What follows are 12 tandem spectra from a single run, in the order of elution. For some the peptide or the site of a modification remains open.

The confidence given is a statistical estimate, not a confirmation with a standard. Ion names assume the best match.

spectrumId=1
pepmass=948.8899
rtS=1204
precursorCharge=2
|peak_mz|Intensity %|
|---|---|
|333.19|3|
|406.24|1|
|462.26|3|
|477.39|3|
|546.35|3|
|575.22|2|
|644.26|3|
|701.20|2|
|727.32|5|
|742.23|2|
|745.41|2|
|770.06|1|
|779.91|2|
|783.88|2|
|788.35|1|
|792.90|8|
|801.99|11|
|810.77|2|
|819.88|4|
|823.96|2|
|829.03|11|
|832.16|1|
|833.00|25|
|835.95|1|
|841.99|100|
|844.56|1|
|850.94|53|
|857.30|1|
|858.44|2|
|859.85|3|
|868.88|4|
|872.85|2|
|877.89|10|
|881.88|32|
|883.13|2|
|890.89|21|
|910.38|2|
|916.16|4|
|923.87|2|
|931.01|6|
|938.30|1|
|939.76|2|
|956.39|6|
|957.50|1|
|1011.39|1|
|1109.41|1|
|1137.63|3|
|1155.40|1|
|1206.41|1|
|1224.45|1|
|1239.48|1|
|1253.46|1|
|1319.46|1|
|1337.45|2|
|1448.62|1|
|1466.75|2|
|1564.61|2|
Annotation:
333.19	y3
462.26	y4
477.39	b2
546.35	b3-H3PO4
745.41	y7-H3PO4
844.56	y8-H3PO4
857.30	b6-H3PO4
956.39	b7-H3PO4
957.50	b7-H3PO4 isotope
1011.39	y9-H3PO4
1137.63	b8-H2O
1224.45	b9-H3PO4
1466.75	b11-H3PO4
Sequences that fit:
* [TMTpro]-TAS[Phospho]GSS[Phospho]VTS[Phospho]LEGTR [medium]
* [TMTpro]-TAS[Phospho]GSS[Phospho]VT[Phospho]SLEGTR [very low]
The doubt is over which residue is modified.
Neutral mass: 1895.765 Da

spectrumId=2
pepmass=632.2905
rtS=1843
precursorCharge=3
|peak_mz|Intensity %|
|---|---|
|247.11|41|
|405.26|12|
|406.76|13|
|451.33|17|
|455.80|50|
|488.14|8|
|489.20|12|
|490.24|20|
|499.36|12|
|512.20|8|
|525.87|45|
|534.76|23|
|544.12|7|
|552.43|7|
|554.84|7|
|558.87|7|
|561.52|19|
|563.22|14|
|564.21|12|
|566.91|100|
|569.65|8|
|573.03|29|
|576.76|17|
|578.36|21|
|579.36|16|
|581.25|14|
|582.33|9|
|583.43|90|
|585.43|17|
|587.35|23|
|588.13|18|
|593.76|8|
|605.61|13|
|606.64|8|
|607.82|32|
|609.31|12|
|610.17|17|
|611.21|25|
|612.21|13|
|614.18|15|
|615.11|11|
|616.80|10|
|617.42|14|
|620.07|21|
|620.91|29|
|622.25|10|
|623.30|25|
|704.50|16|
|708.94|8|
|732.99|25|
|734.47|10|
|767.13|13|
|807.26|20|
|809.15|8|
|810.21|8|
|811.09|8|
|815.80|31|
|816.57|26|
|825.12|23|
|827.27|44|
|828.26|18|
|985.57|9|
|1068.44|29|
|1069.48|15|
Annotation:
247.11	y2
455.80	b5^2+
488.14	y5
489.20	b2-H3PO4
525.87	b7-H2O^2+
534.76	b7^2+ or b8-H3PO4^2+
583.43	b8^2+
587.35	b2
704.50	b10^2+
732.99	b11^2+
815.80	b13-H2O^2+
825.12	b13^2+
827.27	y8
828.26	y8 isotope
985.57	y10
1068.44	b7
1069.48	b7 isotope
Sequences that fit:
* [TMTpro]-TT[Phospho]PPESAPQNGPSPM [low]
* [TMTpro]-T[Phospho]TPPESAPQNGPSPM [very low]
The doubt is over which residue is modified.
Neutral mass: 1893.850 Da

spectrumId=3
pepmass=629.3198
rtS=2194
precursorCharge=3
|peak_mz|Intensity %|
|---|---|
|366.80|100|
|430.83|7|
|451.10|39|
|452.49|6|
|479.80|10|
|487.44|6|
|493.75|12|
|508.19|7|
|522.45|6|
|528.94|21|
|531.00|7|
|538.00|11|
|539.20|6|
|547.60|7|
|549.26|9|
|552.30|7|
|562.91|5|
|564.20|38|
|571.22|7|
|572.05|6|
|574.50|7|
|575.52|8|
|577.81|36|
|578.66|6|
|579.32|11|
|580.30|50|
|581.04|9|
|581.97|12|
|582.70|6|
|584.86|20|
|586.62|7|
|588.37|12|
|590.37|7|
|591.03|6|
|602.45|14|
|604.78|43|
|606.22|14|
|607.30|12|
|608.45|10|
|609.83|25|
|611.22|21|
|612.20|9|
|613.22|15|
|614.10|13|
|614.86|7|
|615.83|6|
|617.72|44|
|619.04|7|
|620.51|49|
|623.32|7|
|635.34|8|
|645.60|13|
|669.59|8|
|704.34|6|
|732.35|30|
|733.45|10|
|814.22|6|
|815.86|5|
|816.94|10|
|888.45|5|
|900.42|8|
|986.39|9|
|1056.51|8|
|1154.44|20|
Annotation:
366.80	b4^2+
451.10	a2
493.75	b6^2+
528.94	b8-H3PO4^2+ or b7^2+
577.81	b8^2+
606.22	b9^2+
635.34	b3
732.35	y7 or b4
888.45	b6-H3PO4
900.42	y9
986.39	b6
1154.44	y11 or b8
Sequences that fit:
* [TMTpro]-SSRPSS[Phospho]APGM[Oxidation]LPLSV [very low]
* [TMTpro]-SS[Phospho]RPSSAPGM[Oxidation]LPLSV [very low]
* [TMTpro]-SSRPS[Phospho]SAPGM[Oxidation]LPLSV [very low]
* [TMTpro]-SSRPSSAPGM[Oxidation]LPLS[Phospho]V [very low]
The doubt is over which residue is modified.
Neutral mass: 1884.938 Da

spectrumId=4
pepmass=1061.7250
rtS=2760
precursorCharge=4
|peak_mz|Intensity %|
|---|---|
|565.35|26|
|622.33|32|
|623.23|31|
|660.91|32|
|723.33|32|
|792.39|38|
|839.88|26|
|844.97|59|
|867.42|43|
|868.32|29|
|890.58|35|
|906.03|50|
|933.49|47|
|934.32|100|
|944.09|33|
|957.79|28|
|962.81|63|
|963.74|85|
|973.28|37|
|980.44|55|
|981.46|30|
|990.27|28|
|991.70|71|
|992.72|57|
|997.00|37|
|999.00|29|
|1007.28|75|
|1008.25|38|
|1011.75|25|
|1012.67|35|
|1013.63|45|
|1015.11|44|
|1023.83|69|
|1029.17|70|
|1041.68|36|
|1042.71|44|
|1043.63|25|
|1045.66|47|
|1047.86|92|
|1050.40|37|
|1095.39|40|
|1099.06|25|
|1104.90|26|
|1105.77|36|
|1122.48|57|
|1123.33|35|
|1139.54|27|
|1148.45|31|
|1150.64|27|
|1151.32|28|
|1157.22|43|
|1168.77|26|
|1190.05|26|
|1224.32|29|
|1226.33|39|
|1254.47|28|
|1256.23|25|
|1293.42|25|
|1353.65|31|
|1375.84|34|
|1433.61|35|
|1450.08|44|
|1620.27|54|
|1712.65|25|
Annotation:
565.35	y2
622.33	y3
723.33	y4
792.39	y5-H3PO4
867.42	b6
868.32	b6 isotope
890.58	y5
980.44	b7
981.46	b7 isotope
1095.39	b8
1150.64	y8-H3PO4 or b19-H2O^2+
1157.22	y15^2+
1224.32	b9
1375.84	b20^2+
1433.61	b21^2+
Sequences that fit:
* [TMTpro]-GGTMTDLDEQDDESMETTGK[TMTpro]DEDENS[Phospho]TGNK[TMTpro] isolated at M+2 [medium]
* [TMTpro]-GGTMTDLDEQ[Deamidated]DDESMETTGK[TMTpro]DEDENS[Phospho]TGNK[TMTpro] isolated at M+1 [very low]
* [TMTpro]-GGTMTDLDEQDDESMETTGK[TMTpro]DEDENST[Phospho]GNK[TMTpro] isolated at M+2 [very low]
Neutral mass: 4242.871 Da (M+2 peak)

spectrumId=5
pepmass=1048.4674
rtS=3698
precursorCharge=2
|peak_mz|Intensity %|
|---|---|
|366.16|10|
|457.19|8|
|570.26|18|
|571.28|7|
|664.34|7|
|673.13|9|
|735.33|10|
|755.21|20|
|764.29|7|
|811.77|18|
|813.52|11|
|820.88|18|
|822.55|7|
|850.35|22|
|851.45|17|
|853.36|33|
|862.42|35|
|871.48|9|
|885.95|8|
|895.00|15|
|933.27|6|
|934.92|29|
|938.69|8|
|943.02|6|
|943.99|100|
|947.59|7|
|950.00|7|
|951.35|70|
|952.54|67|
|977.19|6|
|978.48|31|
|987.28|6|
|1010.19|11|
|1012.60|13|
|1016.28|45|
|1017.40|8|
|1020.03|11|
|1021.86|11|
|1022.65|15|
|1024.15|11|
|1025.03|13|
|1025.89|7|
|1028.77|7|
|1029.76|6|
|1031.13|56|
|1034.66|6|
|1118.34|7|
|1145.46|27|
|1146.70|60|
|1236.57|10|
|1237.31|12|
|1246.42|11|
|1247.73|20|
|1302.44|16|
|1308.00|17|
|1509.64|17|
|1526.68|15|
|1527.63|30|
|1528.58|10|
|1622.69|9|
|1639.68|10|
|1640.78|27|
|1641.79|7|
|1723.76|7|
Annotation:
457.19	y4
570.26	y5
571.28	y5 isotope
664.34	b3
735.33	b4
850.35	b5
933.27	b6-H2O
951.35	b6
1145.46	y10
1246.42	y11
1526.68	b11
1639.68	b12
1723.76	b13-NH3
Sequences that fit:
* [TMTpro]-DEDADTPS[Phospho]PTLLTYSS [medium]
* [TMTpro]-DEDADTPSPT[Phospho]LLTYSS [very low]
The doubt is over which residue is modified.
Neutral mass: 2094.920 Da

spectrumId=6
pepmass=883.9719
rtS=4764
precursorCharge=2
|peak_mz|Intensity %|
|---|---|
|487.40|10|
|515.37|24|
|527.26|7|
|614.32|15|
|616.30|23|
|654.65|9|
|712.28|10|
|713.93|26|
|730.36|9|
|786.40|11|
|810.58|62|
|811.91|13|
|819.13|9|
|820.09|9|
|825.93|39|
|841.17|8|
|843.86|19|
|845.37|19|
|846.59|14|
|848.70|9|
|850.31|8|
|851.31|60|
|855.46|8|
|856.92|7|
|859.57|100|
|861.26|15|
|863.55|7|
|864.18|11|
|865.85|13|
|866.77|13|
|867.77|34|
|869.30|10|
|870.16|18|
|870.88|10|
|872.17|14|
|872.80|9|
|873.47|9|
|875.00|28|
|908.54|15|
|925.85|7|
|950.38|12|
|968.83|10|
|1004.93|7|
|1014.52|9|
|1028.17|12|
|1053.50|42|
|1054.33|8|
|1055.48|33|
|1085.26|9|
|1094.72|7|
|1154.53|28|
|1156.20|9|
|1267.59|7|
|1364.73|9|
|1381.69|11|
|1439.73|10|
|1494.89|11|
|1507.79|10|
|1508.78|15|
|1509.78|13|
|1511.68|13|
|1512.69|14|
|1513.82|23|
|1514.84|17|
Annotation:
487.40	a2
515.37	b2
527.26	y5-H3PO4
614.32	y6-H3PO4
616.30	b3
712.28	y6
730.36	b5
810.58	y8-H3PO4
859.57	b6
875.00	precursor-H2O^2+
908.54	y8
1053.50	y11-H3PO4
1054.33	y11-H3PO4 isotope
1055.48	b8
1094.72	y10
1154.53	y12-H3PO4
1267.59	y13-H3PO4
1381.69	b12-H3PO4
1494.89	b13-H3PO4
Sequences that fit:
* [TMTpro]-PLTGGEPVSLGS[Phospho]LR [medium]
* [TMTpro]-PLTGGEPVS[Phospho]LGSLR [very low]
The doubt is over which residue is modified.
Neutral mass: 1765.929 Da

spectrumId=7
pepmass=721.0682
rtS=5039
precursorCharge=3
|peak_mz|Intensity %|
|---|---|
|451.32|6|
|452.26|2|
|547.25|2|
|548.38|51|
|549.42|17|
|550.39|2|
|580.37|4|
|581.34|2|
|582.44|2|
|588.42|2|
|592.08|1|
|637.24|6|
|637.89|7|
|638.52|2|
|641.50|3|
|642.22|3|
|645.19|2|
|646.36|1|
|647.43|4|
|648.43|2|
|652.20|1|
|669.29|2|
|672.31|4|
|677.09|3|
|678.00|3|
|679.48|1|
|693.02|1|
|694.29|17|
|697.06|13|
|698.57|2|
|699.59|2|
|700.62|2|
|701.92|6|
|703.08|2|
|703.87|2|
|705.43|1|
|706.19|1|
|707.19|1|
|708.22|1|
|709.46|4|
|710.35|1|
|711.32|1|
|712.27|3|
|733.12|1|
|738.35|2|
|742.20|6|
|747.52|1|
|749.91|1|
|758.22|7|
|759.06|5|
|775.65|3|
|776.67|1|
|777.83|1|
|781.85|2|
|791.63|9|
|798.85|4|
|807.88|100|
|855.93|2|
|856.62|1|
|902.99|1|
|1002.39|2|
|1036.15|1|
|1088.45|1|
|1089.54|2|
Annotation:
451.32	y1
452.26	y1 isotope
548.38	y2
549.42	y2 isotope
588.42	b9-H3PO4^2+
637.24	b9^2+
647.43	y3
648.43	y3 isotope
678.00	y10^2+
694.29	b10^2+
709.46	b4-H3PO4
710.35	b4-H3PO4 isotope
775.65	y4
776.67	y4 isotope
807.88	b12^2+
Sequences that fit:
* [TMTpro]-TYS[Phospho]APAINAIQVPK[TMTpro] [medium]
* [TMTpro]-T[Phospho]YSAPAINAIQVPK[TMTpro] [very low]
The doubt is over which residue is modified.
Neutral mass: 2160.183 Da

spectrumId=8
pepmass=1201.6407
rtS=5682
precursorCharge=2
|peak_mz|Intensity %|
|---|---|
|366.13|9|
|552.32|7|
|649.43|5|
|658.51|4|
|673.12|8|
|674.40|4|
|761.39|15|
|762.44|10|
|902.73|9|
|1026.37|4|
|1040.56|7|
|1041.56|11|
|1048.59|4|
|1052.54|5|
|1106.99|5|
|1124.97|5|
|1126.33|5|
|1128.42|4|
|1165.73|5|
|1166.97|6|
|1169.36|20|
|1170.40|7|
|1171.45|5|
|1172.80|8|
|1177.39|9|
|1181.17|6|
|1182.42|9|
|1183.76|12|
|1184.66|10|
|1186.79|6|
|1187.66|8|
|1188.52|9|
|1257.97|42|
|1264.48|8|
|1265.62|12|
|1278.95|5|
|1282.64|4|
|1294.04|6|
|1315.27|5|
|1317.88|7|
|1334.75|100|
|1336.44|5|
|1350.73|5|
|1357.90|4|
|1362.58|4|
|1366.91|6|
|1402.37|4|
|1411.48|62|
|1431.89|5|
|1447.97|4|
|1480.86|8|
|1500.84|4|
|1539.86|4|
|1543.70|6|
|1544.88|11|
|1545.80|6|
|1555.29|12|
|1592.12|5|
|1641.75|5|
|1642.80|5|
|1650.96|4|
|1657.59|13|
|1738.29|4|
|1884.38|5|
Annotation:
552.32	y2
649.43	y3-H2O
761.39	b4
1040.56	b7-H3PO4
1264.48	y10
1543.70	y13-H3PO4
1544.88	y12
1545.80	y12 isotope
1641.75	y13
1642.80	y13 isotope
Sequences that fit:
* [TMTpro]-LETLPLS[Phospho]PGSGADLDTK[TMTpro] [low]
* [TMTpro]-TPRTPRGGGTASGQGS[Phospho]VK[TMTpro] [very low]
* [TMTpro]-LETLPLSPGSGADLDT[Phospho]K[TMTpro] [very low]
* [TMTpro]-LETLPLSPGS[Phospho]GADLDTK[TMTpro] [very low]
Neutral mass: 2401.267 Da

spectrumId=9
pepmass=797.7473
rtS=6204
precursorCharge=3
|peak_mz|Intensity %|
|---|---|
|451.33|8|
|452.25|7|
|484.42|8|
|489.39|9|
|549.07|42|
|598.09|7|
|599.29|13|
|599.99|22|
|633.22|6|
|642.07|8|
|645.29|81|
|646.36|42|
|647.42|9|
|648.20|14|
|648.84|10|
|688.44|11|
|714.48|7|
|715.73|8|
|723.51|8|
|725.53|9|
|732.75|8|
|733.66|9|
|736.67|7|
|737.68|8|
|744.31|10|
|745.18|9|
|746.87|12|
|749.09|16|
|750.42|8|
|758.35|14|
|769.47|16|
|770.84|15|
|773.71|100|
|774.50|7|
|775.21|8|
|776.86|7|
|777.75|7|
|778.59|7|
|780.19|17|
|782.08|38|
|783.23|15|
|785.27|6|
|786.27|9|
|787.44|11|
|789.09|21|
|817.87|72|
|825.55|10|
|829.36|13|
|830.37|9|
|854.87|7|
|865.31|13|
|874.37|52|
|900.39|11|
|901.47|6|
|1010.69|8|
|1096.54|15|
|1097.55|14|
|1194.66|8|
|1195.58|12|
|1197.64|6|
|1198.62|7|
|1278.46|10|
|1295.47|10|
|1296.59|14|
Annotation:
489.39	b2
549.07	y10^2+
599.29	y11^2+ or b9-H3PO4^2+
645.29	y5
646.36	y5 isotope
648.20	b9^2+ or b10-H3PO4^2+
714.48	b4
732.75	b12-H3PO4^2+
758.35	y6
782.08	b12^2+
817.87	b13^2+
829.36	y7
874.37	b14^2+
900.39	y8
901.47	y8 isotope
1096.54	y10 or b8-H3PO4
1194.66	b8
1295.47	b9
Sequences that fit:
* [TMTpro]-PSPQLS[Phospho]AETPVAALPEFPR [medium]
* [TMTpro]-PS[Phospho]PQLSAETPVAALPEFPR [very low]
The doubt is over which residue is modified.
Neutral mass: 2390.220 Da

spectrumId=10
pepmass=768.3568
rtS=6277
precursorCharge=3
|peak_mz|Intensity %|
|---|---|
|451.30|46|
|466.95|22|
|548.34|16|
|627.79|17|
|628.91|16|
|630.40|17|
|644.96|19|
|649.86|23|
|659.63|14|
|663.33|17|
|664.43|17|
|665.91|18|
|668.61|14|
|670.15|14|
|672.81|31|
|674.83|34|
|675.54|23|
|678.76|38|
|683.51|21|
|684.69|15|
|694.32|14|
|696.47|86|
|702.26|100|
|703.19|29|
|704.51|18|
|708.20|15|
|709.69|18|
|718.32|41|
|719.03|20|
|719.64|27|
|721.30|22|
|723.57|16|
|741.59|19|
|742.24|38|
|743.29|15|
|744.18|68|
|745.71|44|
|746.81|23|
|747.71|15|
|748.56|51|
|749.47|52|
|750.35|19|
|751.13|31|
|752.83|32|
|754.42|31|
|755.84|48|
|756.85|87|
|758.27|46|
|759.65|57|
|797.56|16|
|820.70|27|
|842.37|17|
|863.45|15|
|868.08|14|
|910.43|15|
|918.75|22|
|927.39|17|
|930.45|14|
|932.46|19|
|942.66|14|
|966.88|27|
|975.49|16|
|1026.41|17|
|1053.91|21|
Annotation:
674.83	b9^2+
718.32	b10^2+
932.46	b5
975.49	b15^2+
Sequences that fit:
* [TMTpro]-SFS[Phospho]LLSSNQSGPC[Carbamidomethyl]SLTAY [low]
* [TMTpro]-SFSLLS[Phospho]SNQSGPC[Carbamidomethyl]SLTAY [very low]
The doubt is over which residue is modified.
Neutral mass: 2302.049 Da

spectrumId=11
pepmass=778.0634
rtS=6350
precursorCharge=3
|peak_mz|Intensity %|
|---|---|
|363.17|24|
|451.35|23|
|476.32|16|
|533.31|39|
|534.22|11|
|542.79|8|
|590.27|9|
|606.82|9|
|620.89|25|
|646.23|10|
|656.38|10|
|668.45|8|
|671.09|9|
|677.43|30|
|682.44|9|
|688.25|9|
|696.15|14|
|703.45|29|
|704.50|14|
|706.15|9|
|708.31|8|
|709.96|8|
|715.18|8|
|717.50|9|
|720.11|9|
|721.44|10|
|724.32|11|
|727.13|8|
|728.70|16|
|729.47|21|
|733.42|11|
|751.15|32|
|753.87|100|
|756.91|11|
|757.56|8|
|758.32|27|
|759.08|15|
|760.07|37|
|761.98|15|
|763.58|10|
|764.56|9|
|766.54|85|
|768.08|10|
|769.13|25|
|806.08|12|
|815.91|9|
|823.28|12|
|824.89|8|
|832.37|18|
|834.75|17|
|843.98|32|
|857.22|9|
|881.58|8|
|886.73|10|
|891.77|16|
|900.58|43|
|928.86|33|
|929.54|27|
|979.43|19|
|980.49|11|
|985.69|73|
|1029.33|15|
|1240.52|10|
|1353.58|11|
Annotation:
363.17	y3
476.32	y4
533.31	y5
534.22	y5 isotope
590.27	b3-H3PO4
620.89	b9^2+
646.23	y6
668.45	y13^2+ or b10-H2O^2+
677.43	b10^2+
688.25	b3
703.45	y7
704.50	y7 isotope
751.15	b11^2+
766.54	b12-H3PO4^2+
832.37	y8
843.98	b13^2+
900.58	b14^2+
928.86	b15^2+
979.43	y9 or b6-H2O
985.69	b16^2+
1029.33	b17^2+
1240.52	b9
1353.58	b10
Sequences that fit:
* [TMTpro]-TTT[Phospho]PPDSGVLFEGLGISTR [low]
* [TMTpro]-TT[Phospho]TPPDSGVLFEGLGISTR [very low]
* [TMTpro]-T[Phospho]TTPPDSGVLFEGLGISTR [very low]
* [TMTpro]-TTTPPDS[Phospho]GVLFEGLGISTR [very low]
The doubt is over which residue is modified.
Neutral mass: 2331.168 Da

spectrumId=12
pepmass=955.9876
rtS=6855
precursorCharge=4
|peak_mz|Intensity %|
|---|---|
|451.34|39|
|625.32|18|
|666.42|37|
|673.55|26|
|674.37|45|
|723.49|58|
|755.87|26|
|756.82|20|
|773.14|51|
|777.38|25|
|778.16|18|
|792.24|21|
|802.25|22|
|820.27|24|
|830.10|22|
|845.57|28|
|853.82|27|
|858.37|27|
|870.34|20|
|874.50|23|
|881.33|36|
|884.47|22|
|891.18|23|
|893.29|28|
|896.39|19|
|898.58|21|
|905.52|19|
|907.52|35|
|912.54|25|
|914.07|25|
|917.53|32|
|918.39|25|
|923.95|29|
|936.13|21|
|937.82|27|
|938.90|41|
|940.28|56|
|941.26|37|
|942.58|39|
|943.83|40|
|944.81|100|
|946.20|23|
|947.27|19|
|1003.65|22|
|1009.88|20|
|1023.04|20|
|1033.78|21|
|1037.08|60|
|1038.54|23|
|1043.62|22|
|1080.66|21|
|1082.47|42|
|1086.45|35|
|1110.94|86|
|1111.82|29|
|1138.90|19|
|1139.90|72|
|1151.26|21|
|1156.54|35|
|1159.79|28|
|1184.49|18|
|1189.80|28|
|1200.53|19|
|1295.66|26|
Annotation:
451.34	y1
666.42	y4
755.87	y14^2+
1033.78	y21^2+
1082.47	y22^2+
1110.94	y23^2+
1156.54	b21^2+
1184.49	b22^2+
Sequences that fit:
* [TMTpro]-SLS[Phospho]EM[Oxidation]ELGVVVGGPEAAAAAAGGYGPVSGAVSGAK[TMTpro] [very low]
* [TMTpro]-S[Phospho]LSEM[Oxidation]ELGVVVGGPEAAAAAAGGYGPVSGAVSGAK[TMTpro] [very low]
The doubt is over which residue is modified.
Neutral mass: 3819.921 Da

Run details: In terms of species, the sample is from Mus musculus. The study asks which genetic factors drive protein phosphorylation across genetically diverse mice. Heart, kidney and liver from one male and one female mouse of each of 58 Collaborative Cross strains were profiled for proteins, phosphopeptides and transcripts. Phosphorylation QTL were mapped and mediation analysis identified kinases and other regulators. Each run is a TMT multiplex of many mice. Sample conditions: strain: Collaborative Cross strains (mixed in multiplex); material: kidney; treatment: fasted 6 hours; extract: Fe-NTA phosphopeptide enrichment; multiplexed samples: male and female mice of 58 Collaborative Cross strains plus pooled reference. Digestion was done with trypsin. The data were collected using CID fragmentation. MS2 resolution: low (0.5 m/z tolerance).